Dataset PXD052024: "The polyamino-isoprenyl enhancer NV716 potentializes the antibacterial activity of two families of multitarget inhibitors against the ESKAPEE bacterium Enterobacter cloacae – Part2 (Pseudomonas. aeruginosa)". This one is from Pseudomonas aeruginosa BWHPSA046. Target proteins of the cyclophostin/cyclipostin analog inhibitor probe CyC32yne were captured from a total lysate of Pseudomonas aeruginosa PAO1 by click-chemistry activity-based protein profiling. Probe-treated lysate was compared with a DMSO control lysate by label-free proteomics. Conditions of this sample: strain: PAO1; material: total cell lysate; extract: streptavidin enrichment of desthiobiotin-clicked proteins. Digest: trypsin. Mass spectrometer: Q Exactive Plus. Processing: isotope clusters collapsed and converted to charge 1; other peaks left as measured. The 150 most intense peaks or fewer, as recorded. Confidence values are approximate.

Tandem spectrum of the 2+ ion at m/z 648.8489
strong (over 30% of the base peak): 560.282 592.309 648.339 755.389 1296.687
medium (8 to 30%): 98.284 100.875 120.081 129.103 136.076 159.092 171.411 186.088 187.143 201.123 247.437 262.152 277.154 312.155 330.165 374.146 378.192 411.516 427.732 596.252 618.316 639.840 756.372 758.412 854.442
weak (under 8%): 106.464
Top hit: ISELVHEQVSR
Match confidence: 99%
Molecular formula: C55H93N17O19
Precursor error: -0.1 ppm
Measured neutral mass: 1295.683 Da
Fragment assignments: 201.123 [b2]; 262.152 [y2]; 312.155 [b3-H2O]; 330.165 [b3]; 378.192 [y6^2]; 427.732 [y7^2]; 592.309 [y10^2]; 618.316 [y5]; 639.840 [precursor-H2O^2]; 755.389 [y6]; 854.442 [y7]; 1296.687 [precursor]